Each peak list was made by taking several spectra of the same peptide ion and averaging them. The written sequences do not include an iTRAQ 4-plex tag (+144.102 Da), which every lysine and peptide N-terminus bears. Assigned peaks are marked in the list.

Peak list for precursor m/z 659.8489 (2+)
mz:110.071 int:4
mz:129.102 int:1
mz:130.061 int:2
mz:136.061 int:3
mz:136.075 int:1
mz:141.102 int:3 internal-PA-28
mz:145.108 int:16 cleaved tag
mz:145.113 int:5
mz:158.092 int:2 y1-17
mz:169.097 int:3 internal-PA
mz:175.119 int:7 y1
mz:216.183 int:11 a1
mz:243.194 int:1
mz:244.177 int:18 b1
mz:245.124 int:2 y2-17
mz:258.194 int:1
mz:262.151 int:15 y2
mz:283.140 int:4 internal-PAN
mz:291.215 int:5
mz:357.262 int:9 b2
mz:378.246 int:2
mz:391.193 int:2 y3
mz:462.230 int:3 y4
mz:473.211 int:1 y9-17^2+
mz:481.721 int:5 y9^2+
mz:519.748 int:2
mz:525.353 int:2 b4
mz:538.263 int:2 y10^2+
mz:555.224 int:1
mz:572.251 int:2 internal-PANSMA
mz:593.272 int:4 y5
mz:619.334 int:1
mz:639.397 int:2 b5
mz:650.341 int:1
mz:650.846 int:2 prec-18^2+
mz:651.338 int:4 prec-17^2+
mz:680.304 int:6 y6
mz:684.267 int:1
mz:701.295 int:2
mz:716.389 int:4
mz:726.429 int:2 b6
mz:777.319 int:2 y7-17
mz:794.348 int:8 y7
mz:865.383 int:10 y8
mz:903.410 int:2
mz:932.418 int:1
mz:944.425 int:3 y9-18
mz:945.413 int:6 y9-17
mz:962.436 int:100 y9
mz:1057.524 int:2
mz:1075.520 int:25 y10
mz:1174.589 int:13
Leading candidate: VLPANSMAESR
Estimated probability: 99%
Other candidates: none
Elemental formula: C52[13C]3H95N16[15N]O18S
Calculated monoisotopic mass: 1317.6833 Da
Intensity explained: 83%
Bond coverage: 10 of 10

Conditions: In terms of species, the sample is from Plasmodium falciparum. Fragmentation was done with HCD.